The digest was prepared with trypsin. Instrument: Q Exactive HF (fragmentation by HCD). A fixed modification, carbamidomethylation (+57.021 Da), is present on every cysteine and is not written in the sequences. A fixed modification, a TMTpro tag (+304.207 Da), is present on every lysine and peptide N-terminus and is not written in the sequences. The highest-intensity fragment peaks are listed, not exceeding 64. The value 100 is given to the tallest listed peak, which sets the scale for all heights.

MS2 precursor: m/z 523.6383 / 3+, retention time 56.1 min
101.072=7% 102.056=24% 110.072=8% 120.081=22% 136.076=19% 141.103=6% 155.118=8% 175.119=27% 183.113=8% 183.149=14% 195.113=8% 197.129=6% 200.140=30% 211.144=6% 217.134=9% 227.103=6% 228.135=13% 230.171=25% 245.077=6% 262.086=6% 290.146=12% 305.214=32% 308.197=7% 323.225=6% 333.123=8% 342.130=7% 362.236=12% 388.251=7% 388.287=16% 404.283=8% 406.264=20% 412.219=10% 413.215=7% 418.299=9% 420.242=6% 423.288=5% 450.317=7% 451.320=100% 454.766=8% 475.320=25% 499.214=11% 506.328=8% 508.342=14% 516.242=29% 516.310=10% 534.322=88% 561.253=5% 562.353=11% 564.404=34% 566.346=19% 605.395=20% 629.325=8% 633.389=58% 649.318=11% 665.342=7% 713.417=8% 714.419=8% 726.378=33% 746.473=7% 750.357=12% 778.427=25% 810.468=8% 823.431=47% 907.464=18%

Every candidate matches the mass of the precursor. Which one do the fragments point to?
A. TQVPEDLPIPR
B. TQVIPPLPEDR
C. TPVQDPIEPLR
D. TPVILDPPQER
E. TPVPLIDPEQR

Option B, TQVIPPLPEDR. Matching b and y ions: 5 for A, 11 for B, 3 for C, 2 for D and 2 for E.

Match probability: 99%
Assigned peaks: 101.072 -> Q immonium | 102.056 -> E immonium | 175.119 -> y1 | 290.146 -> y2 | 305.214 -> cleaved tag | 308.197 -> IPP internal | 342.130 -> PED internal | 406.264 -> b1 | 412.219 -> y7²⁺ | 499.214 -> y4-NH3 | 506.328 -> a2 | 516.242 -> y4 | 516.310 -> b2-H2O | 534.322 -> b2 | 605.395 -> a3 | 629.325 -> y5 | 633.389 -> b3 | 649.318 -> PPLPED internal | 726.378 -> y6 | 746.473 -> b4 | 823.431 -> y7